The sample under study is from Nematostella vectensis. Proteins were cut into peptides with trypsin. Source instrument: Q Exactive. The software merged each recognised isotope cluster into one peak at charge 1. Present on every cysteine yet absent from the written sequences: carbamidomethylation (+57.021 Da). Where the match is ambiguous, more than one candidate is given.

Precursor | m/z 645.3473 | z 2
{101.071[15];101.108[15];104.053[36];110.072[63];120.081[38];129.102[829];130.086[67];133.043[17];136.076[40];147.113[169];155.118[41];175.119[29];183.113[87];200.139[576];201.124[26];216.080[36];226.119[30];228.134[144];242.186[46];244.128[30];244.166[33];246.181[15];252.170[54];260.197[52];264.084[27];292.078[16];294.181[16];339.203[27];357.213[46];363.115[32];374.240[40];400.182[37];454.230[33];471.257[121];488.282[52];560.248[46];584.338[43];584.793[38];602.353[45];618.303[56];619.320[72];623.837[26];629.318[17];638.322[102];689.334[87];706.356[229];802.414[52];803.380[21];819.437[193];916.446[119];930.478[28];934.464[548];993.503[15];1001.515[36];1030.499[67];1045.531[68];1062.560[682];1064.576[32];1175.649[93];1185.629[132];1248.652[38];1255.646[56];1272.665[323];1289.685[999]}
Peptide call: NLKDISMNNIK
Certainty: firm
Could also be: none close
Mods: none | Theoretical neutral mass: 1288.6809 Da | Error: -0.7 ppm | Explained intensity: 79% | Bond coverage: 10 of 10 | From protein: Uncharacterized protein (NEMVEDRAFT_v1g247512, A7SUN8) | Order not fixed by the main ion series: none
Assignments:
101.108  imm K
104.053  imm M
129.102  y1-H2O
130.086  y1-NH3
147.113  y1
183.113  int IS-H2O
200.139  a2
201.124  int IS
228.134  b2
242.186  y2-H2O
244.128  int KD
260.197  y2
339.203  b3-NH3
357.213  y3-NH3
374.240  y3
454.230  b4-NH3
471.257  b4
488.282  y4
584.338  b5
619.320  y5
689.334  y6-NH3
706.356  y6
802.414  b7
819.437  y7
916.446  b8
934.464  y8
1030.499  b9
1045.531  y9-NH3
1062.560  y9
1175.649  y10
1289.685  p